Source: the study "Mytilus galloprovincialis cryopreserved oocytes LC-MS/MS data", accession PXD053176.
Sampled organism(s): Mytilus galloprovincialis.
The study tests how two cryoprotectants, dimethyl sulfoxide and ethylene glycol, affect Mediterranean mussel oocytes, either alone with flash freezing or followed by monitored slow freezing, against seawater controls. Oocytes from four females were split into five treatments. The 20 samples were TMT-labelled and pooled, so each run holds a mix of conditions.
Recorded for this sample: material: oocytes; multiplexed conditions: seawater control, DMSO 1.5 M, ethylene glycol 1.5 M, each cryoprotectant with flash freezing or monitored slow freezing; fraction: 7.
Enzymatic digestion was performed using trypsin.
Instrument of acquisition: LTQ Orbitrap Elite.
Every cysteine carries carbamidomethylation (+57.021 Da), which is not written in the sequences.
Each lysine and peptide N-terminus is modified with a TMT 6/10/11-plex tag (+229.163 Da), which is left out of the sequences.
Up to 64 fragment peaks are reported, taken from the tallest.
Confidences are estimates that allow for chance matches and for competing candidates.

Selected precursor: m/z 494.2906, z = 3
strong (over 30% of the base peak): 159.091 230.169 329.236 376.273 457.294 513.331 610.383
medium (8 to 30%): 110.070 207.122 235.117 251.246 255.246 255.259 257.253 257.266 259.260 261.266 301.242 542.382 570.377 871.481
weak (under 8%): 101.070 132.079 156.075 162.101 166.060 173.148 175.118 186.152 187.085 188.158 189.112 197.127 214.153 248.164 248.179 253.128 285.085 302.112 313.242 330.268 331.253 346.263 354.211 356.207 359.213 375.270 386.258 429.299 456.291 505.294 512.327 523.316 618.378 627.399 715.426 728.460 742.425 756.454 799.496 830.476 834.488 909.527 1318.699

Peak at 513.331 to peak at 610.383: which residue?
The observed gap, 97.052, agrees with the residue mass of proline (P), 97.053.

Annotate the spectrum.
y1 (376.273); y2 (513.331); y3 (610.383); b1 (329.236); b2 (457.294); b3 (570.377); b4 (756.454); b5 (871.481); a1 (301.242); a2 (429.299); a3 (542.382); a4 (728.460); internal-PH-CO (207.122); internal-PH (235.117); internal-WD (302.112); imm Q (101.070); imm H (110.070); imm W (159.091); cleaved tag (230.169)

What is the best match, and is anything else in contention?
VQLWDPHK
Reliability: almost certain

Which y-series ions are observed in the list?
y1, y2 and y3.

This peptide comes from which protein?
NADH dehydrogenase [ubiquinone] 1 beta subcomplex subunit 4 (MGAL_10B013006, A0A8B6D1E5), residues 7 to 14.